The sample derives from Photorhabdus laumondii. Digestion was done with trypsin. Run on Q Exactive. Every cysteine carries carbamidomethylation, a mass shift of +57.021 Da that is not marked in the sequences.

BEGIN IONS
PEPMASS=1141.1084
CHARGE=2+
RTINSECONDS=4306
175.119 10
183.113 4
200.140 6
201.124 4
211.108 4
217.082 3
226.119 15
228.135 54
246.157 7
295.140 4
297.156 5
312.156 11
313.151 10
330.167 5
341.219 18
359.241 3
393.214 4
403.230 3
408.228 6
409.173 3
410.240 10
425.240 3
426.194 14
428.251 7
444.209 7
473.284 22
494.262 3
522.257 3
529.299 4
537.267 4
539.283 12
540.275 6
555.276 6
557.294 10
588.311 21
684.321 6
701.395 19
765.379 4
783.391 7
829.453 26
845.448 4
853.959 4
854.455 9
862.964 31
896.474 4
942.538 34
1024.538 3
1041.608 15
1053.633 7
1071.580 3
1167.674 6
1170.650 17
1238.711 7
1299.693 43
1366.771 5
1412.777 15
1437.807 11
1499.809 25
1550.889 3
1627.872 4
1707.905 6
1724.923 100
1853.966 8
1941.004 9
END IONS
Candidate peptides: {"LNLSEPQSIEEVLQIDNLAR": "99%"}
PTMs: none | Chemical formula: C98H165N27O35 | Matched intensity: 85% | Bonds covered: 18 of 19 | Order taken from the database: L1-N2
Annotated peaks: y15 = 1724.923; b2 = 228.135; y11 = 1299.693; y8 = 942.538; y15^2+ = 862.964; y7 = 829.453; y13 = 1499.809; y4 = 473.284; y5 = 588.311; y6 = 701.395; b3 = 341.219; y10 = 1170.650; int(PQ) = 226.119; y9 = 1041.608; y12 = 1412.777; b5-H2O = 539.283; int(LSE-H2O) = 312.156; int(PQS) = 313.151; y1 = 175.119; b5 = 557.294; b4-H2O = 410.240; y17 = 1941.004; y15-NH3^2+ = 854.455; y16 = 1853.966; y2 = 246.157; int(NLSE) = 444.209; b4 = 428.251; int(PQSIE) = 555.276; int(PQSIEE) = 684.321; y15-NH3 = 1707.905; a2 = 200.140; int(LSE) = 330.167; y14 = 1627.872; int(LS-H2O) = 183.113; int(PQS-H2O) = 295.140; y15-H2O^2+ = 853.959; b7-NH3 = 765.379; b2-NH3 = 211.108; int(LS) = 201.124; a5 = 529.299; int(SE) = 217.082; y3 = 359.241
Another precursor seems to contribute: VVVTSDMIAQANPDVILIIDR, charge 2, m/z 1141.63; its peaks: y3 = 403.230; b8 = 845.448; y9 = 1053.633; y10 = 1167.674; y11 = 1238.711; y12 = 1366.771; y13 = 1437.807; y14 = 1550.889